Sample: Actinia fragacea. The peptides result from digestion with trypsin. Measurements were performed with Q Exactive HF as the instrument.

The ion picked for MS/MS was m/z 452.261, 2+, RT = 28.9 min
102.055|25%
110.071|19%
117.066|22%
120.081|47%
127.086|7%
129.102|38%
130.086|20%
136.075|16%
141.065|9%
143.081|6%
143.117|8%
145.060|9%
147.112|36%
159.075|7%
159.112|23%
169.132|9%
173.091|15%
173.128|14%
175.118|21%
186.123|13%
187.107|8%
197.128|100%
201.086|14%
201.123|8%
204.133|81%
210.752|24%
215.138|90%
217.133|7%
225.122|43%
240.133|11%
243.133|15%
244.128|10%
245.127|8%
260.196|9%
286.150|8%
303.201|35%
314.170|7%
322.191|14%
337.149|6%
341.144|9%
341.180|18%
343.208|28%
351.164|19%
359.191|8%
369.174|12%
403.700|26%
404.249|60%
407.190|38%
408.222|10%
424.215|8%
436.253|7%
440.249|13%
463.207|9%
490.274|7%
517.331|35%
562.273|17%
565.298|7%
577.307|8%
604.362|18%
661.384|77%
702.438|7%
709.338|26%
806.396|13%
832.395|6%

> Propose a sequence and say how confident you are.
ELGSLTVGK (firm)

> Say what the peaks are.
{"y_1": 147.112, "y_2": 204.133, "y_3": 303.201, "y_4": 404.249, "y_5": 517.331, "y_6": 604.362, "y_7": 661.384, "b_2": 243.133, "y_1-H2O": 129.102, "y_1-NH3": 130.086, "y_2-H2O": 186.123, "y_2-NH3": 187.107, "y_7-H2O^2+": 322.191, "b_2-H2O": 225.122, "b_4-H2O": 369.174, "a_1": 102.055, "a_2": 215.138, "int. GS-CO": 117.066, "int. GS": 145.060, "int. SL-CO": 173.128, "int. SL": 201.123, "int. GSLT": 359.191}

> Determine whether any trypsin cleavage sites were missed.
No.

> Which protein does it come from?
Protein LONG AFTER FAR-RED 3-like (LOC116297301, A0A6P8I8H4, Actinia tenebrosa), residues 555 to 563 (other genes whose proteins hold it: 2).

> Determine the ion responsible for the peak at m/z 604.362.
The signal at m/z 604.362 corresponds to y_6, namely the last 6 residues (SLTVGK), charge 1+.

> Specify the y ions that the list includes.
y1, y2, y3, y4, y5, y6 and y7.